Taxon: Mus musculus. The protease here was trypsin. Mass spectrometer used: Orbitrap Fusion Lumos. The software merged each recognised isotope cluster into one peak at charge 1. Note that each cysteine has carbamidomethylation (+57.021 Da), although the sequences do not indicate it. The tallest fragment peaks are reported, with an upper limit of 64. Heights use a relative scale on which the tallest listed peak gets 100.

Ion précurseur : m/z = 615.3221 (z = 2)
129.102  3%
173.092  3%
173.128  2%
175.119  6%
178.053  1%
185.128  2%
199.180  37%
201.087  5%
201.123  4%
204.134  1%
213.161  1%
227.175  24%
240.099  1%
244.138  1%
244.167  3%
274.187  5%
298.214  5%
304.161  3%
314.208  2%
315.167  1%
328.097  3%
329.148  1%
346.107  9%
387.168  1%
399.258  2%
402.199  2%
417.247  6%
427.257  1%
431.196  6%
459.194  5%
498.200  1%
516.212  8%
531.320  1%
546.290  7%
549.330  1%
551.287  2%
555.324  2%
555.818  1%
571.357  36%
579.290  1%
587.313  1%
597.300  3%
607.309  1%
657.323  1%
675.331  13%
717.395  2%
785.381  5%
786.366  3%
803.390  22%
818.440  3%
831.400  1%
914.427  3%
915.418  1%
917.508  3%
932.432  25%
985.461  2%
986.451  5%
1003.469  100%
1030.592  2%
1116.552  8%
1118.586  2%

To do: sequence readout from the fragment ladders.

With a charge of 2+, the precursor at m/z 615.3221 amounts to 1228.630 Da as a neutral molecule.

The y series goes from the C-terminus, and its starting value is water plus a proton (19.018):
y1 175.119: +156.101 = R
y2 304.161: +129.042 = E
y3 417.247: +113.086 = L/I
y4 546.290: +129.043 = E
y5 675.331: +129.041 = E
y6 803.390: +128.059 = Q
y7 932.432: +129.042 = E
y8 1003.469: +71.037 = A
y9 1116.552: +113.083 = L/I
Subtract the last y ion from the whole peptide (MH+): 113.08 = L/I

b series read N-terminus first; origin at a proton (1.007):
b2 227.175: +226.168 = a mass that would fit L/I + L/I
b3 298.214: +71.039 = A
b4 427.257: +129.043 = E

The peptide that matches is LLAEQEELER, with a calculated mass of 1228.630 Da. Caveat: nothing in these steps tells L from I.

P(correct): 0.99
Peaks accounted for: {"175.119": "y1+", "304.161": "y2+", "417.247": "y3+", "546.290": "y4+", "675.331": "y5+", "803.390": "y6+", "402.199": "y6++", "932.432": "y7+", "1003.469": "y8+", "1116.552": "y9+", "227.175": "b2+", "298.214": "b3+", "427.257": "b4+", "657.323": "y5-H2O+", "785.381": "y6-H2O+", "786.366": "y6-NH3+", "914.427": "y7-H2O+", "985.461": "y8-H2O+", "986.451": "y8-NH3+", "199.180": "a2+", "399.258": "a4+", "173.092": "internal AE-CO", "185.128": "internal LA", "201.087": "internal AE", "329.148": "internal AEQ"}